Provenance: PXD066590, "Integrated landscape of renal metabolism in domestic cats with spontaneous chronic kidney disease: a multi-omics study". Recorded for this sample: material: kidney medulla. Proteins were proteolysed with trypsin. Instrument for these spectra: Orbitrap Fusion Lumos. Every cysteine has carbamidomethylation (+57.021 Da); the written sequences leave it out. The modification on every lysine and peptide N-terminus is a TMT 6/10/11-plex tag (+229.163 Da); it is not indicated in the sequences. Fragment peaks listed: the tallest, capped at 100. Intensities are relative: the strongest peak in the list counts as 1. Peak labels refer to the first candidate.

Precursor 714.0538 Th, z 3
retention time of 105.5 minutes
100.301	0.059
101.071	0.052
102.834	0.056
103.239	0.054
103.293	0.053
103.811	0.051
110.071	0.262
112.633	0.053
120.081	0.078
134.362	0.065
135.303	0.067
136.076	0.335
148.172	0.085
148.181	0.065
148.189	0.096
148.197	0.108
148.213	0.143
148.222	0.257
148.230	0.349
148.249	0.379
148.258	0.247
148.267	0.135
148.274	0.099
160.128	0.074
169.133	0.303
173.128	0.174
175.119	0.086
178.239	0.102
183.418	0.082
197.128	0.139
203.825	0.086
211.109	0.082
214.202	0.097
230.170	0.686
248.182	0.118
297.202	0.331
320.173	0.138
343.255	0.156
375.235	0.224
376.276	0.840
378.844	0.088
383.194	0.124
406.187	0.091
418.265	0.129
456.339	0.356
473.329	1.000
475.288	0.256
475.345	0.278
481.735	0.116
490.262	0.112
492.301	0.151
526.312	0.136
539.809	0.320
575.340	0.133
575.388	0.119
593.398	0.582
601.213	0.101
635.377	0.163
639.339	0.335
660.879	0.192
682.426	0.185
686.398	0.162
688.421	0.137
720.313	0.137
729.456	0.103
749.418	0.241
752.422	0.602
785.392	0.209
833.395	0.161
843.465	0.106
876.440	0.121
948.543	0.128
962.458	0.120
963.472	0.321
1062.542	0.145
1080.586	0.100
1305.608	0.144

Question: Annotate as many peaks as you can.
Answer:
175.12  y1 +R
375.24  y3 +SI
490.26  y4 +D
876.44  y8
963.47  y9 +S
1062.54  y10 +V
343.26  b1 +I
456.34  b2 +L
593.40  b3 +H
297.20  b3^2
418.27  b5^2 +IE
475.29  b7^2 +GG
539.81  b8^2 +E
575.39  b3-H2O
110.07  H immonium
230.17  whole tag

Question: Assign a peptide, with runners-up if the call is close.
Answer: ILHIEGGEVSGTIDDSIR
Match confidence: confident
Other contenders: nothing close